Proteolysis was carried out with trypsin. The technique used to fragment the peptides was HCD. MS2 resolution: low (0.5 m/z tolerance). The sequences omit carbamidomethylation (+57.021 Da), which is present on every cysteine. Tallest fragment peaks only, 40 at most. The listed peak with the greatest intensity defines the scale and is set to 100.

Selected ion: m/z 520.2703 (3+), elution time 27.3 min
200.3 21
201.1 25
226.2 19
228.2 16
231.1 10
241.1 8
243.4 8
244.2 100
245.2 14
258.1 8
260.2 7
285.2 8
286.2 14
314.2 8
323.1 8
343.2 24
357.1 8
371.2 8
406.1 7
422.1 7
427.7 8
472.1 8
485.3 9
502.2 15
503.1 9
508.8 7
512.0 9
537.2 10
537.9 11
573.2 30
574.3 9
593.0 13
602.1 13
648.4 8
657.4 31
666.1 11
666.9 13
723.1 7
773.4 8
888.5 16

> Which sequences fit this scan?
NLEEGKDSITEVPK
Confidence: near certain

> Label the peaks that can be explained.
y2-H2O at 226.2, b2 at 228.2, y2 at 244.2, y3 at 343.2, b3 at 357.1, y4 at 472.1, y9++ at 508.8, y10++ at 537.2, y5 at 573.2, y5 isotope at 574.3, y11++ at 602.1, y12-H2O++ at 657.4, y13++ at 723.1, y7 at 773.4, y8 at 888.5

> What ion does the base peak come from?
m/z 244.2, ion y2, the last 2 residues (PK), charge 1+.

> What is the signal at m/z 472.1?
For m/z 472.1, the assignment is y4: the last 4 residues (EVPK), charge 1+.

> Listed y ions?
y2, y3, y4, y5, y7, y8, y9, y10, y11 and y13.

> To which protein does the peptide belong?
Polyketide synthase PksJ (pksJ, P40806), residues 3363 to 3376.